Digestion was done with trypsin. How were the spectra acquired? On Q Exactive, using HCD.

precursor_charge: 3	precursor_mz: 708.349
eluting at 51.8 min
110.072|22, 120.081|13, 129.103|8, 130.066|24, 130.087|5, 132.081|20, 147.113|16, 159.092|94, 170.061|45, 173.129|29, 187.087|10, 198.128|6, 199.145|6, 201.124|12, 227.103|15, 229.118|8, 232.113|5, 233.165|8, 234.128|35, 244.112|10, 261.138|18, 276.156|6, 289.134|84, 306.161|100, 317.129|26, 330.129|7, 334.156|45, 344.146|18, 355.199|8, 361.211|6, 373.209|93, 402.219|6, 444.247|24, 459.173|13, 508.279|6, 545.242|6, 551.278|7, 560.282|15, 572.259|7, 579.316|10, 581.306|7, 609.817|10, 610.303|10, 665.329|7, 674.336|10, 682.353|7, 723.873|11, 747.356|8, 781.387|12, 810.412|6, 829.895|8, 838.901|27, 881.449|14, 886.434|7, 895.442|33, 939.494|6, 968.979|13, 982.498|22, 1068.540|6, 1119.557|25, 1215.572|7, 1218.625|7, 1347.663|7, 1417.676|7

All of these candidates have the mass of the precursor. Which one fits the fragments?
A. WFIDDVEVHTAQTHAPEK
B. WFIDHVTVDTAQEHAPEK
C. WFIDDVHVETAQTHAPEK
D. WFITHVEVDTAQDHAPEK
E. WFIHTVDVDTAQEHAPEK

Answer: A, WFIDDVEVHTAQTHAPEK. The b and y ion matches total 21 for A, 10 for B, 17 for C, 9 for D and 9 for E.

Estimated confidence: 0.99
Fragment ions: 147.113 = y1, 276.156 = y2, 373.209 = y3, 444.247 = y4, 581.306 = y5, 682.353 = y6, 810.412 = y7, 881.449 = y8, 982.498 = y9, 1119.557 = y10, 560.282 = y10++, 1218.625 = y11, 609.817 = y11++, 1347.663 = y12, 674.336 = y12++, 723.873 = y13++, 781.387 = y14++, 838.901 = y15++, 895.442 = y16++, 968.979 = y17++, 334.156 = b2, 129.103 = y1-H2O, 130.087 = y1-NH3, 355.199 = y3-H2O, 665.329 = y6-NH3, 551.278 = y10-H2O++, 829.895 = y15-H2O++, 886.434 = y16-H2O++, 306.161 = a2, 201.124 = internal ID-CO, 227.103 = internal PE, 229.118 = internal ID, 330.129 = internal DDV, 344.146 = internal IDD, 459.173 = internal DDVE, 110.072 = immonium H, 120.081 = immonium F, 159.092 = immonium W